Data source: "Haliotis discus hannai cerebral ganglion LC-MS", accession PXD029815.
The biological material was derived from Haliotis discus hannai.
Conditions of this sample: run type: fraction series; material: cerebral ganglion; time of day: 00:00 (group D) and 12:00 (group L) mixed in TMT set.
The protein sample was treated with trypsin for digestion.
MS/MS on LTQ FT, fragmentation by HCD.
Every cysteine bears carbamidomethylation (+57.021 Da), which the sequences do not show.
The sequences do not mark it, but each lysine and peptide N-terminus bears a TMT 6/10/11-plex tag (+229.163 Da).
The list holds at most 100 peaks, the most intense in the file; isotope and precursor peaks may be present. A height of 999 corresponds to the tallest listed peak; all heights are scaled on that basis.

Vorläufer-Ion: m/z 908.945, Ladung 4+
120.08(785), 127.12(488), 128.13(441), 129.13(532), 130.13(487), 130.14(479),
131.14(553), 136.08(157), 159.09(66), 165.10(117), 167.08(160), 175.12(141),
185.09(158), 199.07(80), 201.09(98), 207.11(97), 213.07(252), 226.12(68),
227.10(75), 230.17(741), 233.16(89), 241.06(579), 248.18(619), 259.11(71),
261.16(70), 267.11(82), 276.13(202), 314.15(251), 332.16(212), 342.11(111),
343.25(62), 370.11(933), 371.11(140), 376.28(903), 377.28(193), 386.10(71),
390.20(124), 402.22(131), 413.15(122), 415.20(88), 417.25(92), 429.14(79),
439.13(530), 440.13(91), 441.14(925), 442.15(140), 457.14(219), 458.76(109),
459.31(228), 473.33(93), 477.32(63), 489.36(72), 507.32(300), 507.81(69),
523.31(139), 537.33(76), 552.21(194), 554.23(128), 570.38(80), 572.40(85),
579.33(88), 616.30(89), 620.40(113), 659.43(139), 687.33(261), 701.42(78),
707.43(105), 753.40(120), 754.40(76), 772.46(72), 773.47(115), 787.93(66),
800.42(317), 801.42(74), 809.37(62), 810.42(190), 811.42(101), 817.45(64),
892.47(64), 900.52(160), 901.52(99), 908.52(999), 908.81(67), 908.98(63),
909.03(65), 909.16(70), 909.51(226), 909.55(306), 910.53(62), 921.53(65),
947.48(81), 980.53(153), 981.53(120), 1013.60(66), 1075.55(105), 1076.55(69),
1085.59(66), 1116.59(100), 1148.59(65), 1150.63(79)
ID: CPEALFQPSFLGM[Oxidation]ESAGIHETTYNSIMK (prob. 0.85)
Mods: oxidation on M13 | Chemical formula: C155[13C]8H252N36[15N]2O49S3 | Bond coverage: 11 of 27 | Neutral mass: 3631.751 Da
Peak identities:
- 376.28: y1
- 507.32: y2
- 620.40: y3
- 707.43: y4
- 1085.59: y7
- 390.20: b1
- 616.30: b3
- 687.33: b4
- 800.42: b5
- 947.48: b6
- 1075.55: b7
- 314.15: internal-PSF-H2O
- 332.16: internal-PSF
- 120.08: immonium F
- 136.08: immonium Y
- 230.17: tag ion
- 127.12: reporter ion
- 128.13: reporter ion
- 129.13: reporter ion
- 130.13: reporter ion
- 130.14: reporter ion
- 131.14: reporter ion
- 377.28: y1 13C
- 801.42: b5 13C
- 1076.55: b7 13C